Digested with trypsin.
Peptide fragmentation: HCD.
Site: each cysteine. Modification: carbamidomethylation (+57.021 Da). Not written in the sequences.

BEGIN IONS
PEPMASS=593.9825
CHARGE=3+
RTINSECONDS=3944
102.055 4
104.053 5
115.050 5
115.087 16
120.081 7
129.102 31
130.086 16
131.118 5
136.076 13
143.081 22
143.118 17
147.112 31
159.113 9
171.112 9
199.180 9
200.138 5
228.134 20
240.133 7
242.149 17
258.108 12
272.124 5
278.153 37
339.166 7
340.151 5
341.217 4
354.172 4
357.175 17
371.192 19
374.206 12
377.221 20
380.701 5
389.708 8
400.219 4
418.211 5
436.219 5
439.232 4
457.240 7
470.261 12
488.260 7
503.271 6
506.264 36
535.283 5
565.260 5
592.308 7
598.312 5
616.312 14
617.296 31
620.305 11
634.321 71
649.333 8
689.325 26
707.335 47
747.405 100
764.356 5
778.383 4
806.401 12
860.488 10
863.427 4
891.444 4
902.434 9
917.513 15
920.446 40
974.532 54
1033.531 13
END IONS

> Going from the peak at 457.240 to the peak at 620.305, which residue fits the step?
The spacing of 163.065 matches tyrosine (Y), whose residue mass is 163.063.

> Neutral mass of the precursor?
1778.926 Da, obtained as 3 × (m/z − 1.00728).

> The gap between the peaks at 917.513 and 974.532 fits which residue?
Between the peaks lies a gap of 57.019, matching glycine (G), for which the residue mass is 57.021.

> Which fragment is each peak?
147.112: y1 +K
278.153: y2 +M
377.221: y3 +V
506.264: y4 +E
634.321: y5 +Q
747.405: y6 +L
374.206: y6++
860.488: y7 +L
917.513: y8 +G
974.532: y9 +G
143.081: b2 +AA
272.124: b3 +E
400.219: b4 +K
457.240: b5 +G
620.305: b6 +Y
707.335: b7 +S
354.172: b7++
806.401: b8 +V
863.427: b9 +G
920.446: b10 +G
1033.531: b11 +L
129.102: y1-H2O
130.086: y1-NH3
616.312: y5-H2O
617.296: y5-NH3
439.232: b5-H2O
689.325: b7-H2O
902.434: b10-H2O
115.087: a2
592.308: a6
115.050: int(GG)
143.118: int(GL-CO)
171.112: int(GL)
228.134: int(GGL)
242.149: int(LQ)
258.108: int(QE)
339.166: int(QEV-H2O)
341.217: int(GGLL)
357.175: int(QEV)
371.192: int(LQE)
436.219: int(KGYS)
470.261: int(LQEV)
102.055: immonium E
104.053: immonium M
136.076: immonium Y

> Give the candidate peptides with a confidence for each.
AAEKGYSVGGLLQEVMK
Estimated confidence: 0.99

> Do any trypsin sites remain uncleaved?
1: after K4.

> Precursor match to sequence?
Expected m/z 593.9818; deviation +1.1 ppm.

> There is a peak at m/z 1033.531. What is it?
The signal at m/z 1033.531 is annotated b11: the first 11 residues (AAEKGYSVGGL), charge 1+.